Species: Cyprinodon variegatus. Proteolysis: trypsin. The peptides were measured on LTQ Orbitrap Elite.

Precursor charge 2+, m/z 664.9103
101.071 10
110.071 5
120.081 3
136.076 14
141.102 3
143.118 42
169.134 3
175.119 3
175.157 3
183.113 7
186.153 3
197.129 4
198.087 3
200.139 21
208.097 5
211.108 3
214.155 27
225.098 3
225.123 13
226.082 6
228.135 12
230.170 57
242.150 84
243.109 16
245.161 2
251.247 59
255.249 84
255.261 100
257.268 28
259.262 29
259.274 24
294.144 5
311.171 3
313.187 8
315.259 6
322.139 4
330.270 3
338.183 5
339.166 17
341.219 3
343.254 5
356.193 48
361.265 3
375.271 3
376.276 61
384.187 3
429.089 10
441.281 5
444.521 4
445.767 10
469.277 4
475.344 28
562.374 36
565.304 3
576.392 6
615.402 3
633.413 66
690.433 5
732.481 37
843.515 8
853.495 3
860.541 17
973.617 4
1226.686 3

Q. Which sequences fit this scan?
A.
1. LQNLQVASVK[TMT6plex] [0.99]

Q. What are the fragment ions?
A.
mz,ion
101.071,Q immonium
200.139,int(NL-CO)
214.155,a2
225.123,b2-NH3
228.135,int(NL)
230.170,cleaved tag
242.150,b2
243.109,int(QN)
338.183,b3-H2O
339.166,b3-NH3
341.219,int(LQV)
356.193,b3
376.276,y1
441.281,a4
469.277,b4
475.344,y2
562.374,y3
615.402,y4-H2O
633.413,y4
732.481,y5
843.515,y6-NH3
860.541,y6
973.617,y7

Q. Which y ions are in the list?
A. y1, y2, y3, y4, y5, y6 and y7.

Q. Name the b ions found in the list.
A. b2, b3 and b4.

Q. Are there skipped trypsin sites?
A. No missed sites.